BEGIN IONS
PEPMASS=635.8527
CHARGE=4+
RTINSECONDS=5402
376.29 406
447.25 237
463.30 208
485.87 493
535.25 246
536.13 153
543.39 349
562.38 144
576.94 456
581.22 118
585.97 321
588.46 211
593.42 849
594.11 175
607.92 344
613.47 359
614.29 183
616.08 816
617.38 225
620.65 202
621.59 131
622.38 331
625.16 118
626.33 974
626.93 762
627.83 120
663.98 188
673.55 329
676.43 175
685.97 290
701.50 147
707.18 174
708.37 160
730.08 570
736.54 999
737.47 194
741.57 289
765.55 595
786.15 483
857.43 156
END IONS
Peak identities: none made
Candidates: not identified
Precursor neutral mass: 2539.382 Da

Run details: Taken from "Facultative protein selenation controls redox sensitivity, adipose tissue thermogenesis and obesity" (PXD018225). The analysed material came from Mus musculus. Digested with trypsin. Fragmentation was carried out by CID, with LTQ Orbitrap Velos as the instrument. Fragments were measured at unit resolution, so match them within 0.5 m/z.